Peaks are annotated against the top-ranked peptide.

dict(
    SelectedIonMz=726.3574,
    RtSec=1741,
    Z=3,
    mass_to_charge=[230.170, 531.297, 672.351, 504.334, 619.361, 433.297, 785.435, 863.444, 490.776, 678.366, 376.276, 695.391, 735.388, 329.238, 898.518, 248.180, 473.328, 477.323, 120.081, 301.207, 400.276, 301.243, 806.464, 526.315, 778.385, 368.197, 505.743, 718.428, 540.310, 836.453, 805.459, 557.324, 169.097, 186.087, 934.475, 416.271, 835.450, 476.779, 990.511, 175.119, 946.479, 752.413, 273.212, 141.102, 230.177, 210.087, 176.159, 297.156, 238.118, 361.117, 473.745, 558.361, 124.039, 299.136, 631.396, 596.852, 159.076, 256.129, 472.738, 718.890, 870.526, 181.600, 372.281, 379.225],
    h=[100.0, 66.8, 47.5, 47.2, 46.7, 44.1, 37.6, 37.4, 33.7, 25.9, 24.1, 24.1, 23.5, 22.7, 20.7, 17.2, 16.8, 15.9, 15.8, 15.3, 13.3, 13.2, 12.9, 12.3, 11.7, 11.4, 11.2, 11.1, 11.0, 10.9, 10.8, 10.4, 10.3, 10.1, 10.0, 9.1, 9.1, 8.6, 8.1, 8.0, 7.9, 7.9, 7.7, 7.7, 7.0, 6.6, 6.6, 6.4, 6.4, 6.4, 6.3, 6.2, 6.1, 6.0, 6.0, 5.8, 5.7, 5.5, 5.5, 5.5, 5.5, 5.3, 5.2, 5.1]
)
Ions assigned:
120.081 imm. F
230.170 cleaved tag
301.243 a1
329.238 b1
376.276 y1
416.271 b2
433.297 y2
504.334 y3
531.297 b3
619.361 y4
678.366 b4
718.428 y5
735.388 b5
805.459 y6
835.450 a6
863.444 b6
946.479 b7-CH4SO
Matches:
1. (tmt)-VSDFGQM(ox)ASGM(ox)SVDAGK(tmt) (0.99)
Chemical formula: C85[13C]8H151N21[15N]2O32S2; Calculated mass: 2176.0546 Da; Precursor error: -1.9 ppm; Explained intensity: 49%; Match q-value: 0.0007; Protein: Microtubule-associated protein 2 (Map2, P15146); Residues the ladder does not order: M7-M11

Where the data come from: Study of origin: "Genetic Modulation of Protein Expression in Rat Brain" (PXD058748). The sample analysed here came from Rattus norvegicus. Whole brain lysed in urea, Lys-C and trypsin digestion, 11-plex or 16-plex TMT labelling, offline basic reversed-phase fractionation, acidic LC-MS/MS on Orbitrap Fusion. Conditions of this sample: material: whole brain. Enzymatic digestion was performed using trypsin. The peptide ions were fragmented by HCD; the mass spectrometer was Orbitrap Fusion.